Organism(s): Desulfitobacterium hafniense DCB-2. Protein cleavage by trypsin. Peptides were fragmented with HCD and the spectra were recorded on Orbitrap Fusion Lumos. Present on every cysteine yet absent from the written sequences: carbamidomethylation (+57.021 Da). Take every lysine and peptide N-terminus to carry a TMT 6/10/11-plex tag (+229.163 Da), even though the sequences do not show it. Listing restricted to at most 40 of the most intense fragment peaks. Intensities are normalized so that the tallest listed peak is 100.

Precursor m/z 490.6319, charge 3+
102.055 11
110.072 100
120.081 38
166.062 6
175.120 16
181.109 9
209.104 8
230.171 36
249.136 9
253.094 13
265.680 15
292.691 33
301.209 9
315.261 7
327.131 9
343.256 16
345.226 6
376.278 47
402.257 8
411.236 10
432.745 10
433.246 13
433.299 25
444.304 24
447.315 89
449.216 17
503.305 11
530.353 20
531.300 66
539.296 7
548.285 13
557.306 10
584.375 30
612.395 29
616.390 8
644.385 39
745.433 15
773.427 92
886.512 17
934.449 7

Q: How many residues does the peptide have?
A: Residues: 9.

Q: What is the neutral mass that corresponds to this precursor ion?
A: Mass (neutral) 1468.874 Da, computed as (m/z − 1.00728) × 3.

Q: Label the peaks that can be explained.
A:
- imm. E, 102.06
- imm. H, 110.07
- int HA-CO, 181.11
- int HA, 209.10
- cleaved tag, 230.17
- y3 2+, 292.69
- b1, 301.21
- y1, 376.28
- b2, 402.26
- y2, 447.32
- a3, 503.31
- b3, 531.30
- y3, 584.38
- a4, 616.39
- b4, 644.39
- a5, 745.43
- b5, 773.43
- b6, 886.51

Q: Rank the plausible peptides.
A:
1. ATEIEIHAK, 0.99

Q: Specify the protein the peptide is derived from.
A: ATP-dependent Clp protease proteolytic subunit 2 (clpP2, Q24S49), residues 137 to 145.